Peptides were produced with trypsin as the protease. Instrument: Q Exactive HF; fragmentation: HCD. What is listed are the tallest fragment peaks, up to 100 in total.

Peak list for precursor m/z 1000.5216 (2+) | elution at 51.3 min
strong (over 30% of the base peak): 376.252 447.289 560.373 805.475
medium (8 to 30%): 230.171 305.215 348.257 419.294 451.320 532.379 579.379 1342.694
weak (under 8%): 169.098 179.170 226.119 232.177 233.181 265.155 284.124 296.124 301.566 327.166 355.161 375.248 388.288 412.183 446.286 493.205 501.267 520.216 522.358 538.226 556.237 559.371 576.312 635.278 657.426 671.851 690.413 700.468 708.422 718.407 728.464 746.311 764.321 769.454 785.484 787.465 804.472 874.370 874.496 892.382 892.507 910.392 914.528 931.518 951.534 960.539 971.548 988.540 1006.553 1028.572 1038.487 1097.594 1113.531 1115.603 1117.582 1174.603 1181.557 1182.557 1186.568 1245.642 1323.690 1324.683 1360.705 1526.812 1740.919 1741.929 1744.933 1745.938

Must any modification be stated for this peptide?
Yes, the following: a TMTpro tag on the N-terminus, phosphorylation on S10 and a TMTpro tag on K15.

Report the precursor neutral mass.
The expression (m/z − 1.00728) × 2 evaluates to 1999.029 Da.

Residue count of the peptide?
15 residues long.

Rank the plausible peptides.
(tmtpro)-AALPAGEGGS(ph)PEGAK(tmtpro) 99%

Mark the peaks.
169.098 internal-PA
226.119 internal-PAG
284.124 internal-PEG
305.215 tag ion
348.257 a1
355.161 internal-PAGE
376.252 b1
412.183 internal-PAGEG
419.294 a2
447.289 b2
451.320 y1
522.358 y2
532.379 a3
560.373 b3
579.379 y3
657.426 b4
671.851 y12-H3PO4^2
690.413 y4-H2O
700.468 a5
708.422 y4
728.464 b5
785.484 b6
787.465 y5-H2O
805.475 y5
874.496 y6-H3PO4
914.528 b7
931.518 y7-H3PO4
951.534 precursor-H3PO4^2
971.548 b8
988.540 y8-H3PO4
1028.572 b9
1097.594 b10-H3PO4
1117.582 y9-H3PO4
1174.603 y10-H3PO4
1245.642 y11-H3PO4
1323.690 b12-H3PO4
1342.694 y12-H3PO4
1526.812 y14-H3PO4

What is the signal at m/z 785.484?
At m/z 785.484 the ion is b6, which denotes the first 6 residues (AALPAG), charge 1+.

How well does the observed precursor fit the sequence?
The computed m/z is 1000.5209; the error is therefore +0.7 ppm.

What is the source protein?
Amphiphysin (Amph, Q7TQF7), residues 491 to 505 (other genes whose proteins hold it: 1).

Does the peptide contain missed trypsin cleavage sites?
No.